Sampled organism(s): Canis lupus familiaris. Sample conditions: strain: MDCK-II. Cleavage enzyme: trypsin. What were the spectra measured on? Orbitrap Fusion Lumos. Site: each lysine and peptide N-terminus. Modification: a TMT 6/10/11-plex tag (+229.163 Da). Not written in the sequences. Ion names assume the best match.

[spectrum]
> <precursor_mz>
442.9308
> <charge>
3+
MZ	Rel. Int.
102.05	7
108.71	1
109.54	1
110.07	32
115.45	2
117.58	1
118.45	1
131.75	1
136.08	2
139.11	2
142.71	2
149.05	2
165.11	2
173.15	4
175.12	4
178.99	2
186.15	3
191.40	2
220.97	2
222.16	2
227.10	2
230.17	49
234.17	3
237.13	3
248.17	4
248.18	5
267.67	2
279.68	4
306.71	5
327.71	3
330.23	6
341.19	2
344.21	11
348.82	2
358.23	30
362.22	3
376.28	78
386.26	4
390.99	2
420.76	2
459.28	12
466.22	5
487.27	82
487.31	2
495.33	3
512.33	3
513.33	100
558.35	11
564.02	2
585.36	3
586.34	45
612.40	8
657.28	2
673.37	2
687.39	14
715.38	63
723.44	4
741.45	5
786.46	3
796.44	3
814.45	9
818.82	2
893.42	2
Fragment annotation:
y1 +K: 376.28
y2 +H: 513.33
y3 +V: 612.40
y3++: 306.71
y4 +E: 741.45
y5++ +V: 420.76
b1 +Q: 358.23
b2 +E: 487.27
b3 +V: 586.34
b4 +E: 715.38
b5 +V: 814.45
y2-H2O: 495.33
y4-H2O: 723.44
y4-H2O++: 362.22
b5-H2O: 796.44
a1: 330.23
a2: 459.28
a3: 558.35
a4: 687.39
a5: 786.46
internal-VH: 237.13
immonium E: 102.05
immonium H: 110.07
cleaved tag: 230.17
Matches:
1) QEVEVHK - high, 99%
PTMs: only the fixed ones
Chemical formula: C53[13C]8H101N13[15N]2O17
Mass error: -0.2 ppm
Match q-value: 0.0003
Measured neutral mass: 1325.771 Da